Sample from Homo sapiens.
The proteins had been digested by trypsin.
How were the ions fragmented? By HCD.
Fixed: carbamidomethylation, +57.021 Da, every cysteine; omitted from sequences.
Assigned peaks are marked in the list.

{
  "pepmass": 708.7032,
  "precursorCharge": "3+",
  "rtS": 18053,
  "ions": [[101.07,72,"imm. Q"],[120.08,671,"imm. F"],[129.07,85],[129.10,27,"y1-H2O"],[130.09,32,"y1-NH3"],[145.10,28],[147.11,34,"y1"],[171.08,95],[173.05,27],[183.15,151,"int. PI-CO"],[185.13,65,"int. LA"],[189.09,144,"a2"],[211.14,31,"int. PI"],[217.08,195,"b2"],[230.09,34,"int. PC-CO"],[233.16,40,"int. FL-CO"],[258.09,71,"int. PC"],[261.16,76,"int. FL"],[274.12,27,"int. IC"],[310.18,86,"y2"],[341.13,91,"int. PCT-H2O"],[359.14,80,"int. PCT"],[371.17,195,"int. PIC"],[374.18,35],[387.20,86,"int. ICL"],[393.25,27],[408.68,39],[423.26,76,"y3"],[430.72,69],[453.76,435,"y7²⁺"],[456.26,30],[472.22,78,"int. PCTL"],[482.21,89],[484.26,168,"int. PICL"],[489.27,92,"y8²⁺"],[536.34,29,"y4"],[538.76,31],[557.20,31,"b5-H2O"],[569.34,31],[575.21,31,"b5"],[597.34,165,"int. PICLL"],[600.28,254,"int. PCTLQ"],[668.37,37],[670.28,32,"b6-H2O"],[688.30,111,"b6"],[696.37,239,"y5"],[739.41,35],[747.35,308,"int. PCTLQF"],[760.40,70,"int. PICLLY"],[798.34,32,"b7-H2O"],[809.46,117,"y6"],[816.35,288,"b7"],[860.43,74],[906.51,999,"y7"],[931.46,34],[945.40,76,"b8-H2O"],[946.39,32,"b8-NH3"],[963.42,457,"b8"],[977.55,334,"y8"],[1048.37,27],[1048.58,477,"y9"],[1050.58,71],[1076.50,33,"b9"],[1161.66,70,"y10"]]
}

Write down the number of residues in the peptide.
The peptide has 18 residues.

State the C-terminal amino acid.
It is lysine (K).

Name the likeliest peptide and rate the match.
TDPCTLQFLAAPICLLYK [99%]